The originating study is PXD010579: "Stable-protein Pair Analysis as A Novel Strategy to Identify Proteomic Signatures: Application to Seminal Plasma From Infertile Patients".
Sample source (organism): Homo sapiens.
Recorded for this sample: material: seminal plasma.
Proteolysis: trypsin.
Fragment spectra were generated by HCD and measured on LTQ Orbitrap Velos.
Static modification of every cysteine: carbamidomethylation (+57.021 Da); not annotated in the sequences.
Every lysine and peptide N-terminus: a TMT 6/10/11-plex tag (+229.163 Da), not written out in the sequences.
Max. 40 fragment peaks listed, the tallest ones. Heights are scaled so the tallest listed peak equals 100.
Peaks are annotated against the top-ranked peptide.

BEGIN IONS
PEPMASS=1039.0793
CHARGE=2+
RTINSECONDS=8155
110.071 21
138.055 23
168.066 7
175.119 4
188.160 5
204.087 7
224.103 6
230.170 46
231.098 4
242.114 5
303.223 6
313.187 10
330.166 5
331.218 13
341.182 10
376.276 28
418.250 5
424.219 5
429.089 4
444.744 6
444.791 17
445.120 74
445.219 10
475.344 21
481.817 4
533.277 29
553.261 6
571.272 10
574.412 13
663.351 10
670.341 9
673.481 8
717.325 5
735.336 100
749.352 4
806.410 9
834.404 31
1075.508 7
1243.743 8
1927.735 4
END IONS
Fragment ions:
  376.276 y1 +K
  475.344 y2 +V
  574.412 y3 +V
  673.481 y4 +V
  1243.743 y10
  331.218 b1 +T
  418.250 b2 +S
  533.277 b3 +D
  735.336 b5 +SD
  834.404 b6 +V
  1075.508 b9 +PSG
  717.325 b5-H2O
  303.223 a1
  806.410 a6
  224.103 int(PSG-H2O)
  231.098 int(TE)
  242.114 int(PSG)
  330.166 int(VTE)
  341.182 int(VPSG)
  571.272 int(PSGVTE)
  230.170 cleaved tag
Candidates, best first:
  TSDSDVPSGVTEVVVK [0.99]
Modifications: only the fixed ones | Elemental formula: C84[13C]8H155N19[15N]2O32 | Intensity explained: 62% | Protein: Clusterin (CLU, P10909) | Protein positions: 393-408 | Residues whose order the peaks leave open: S4-D5, P7-G9, V10-E12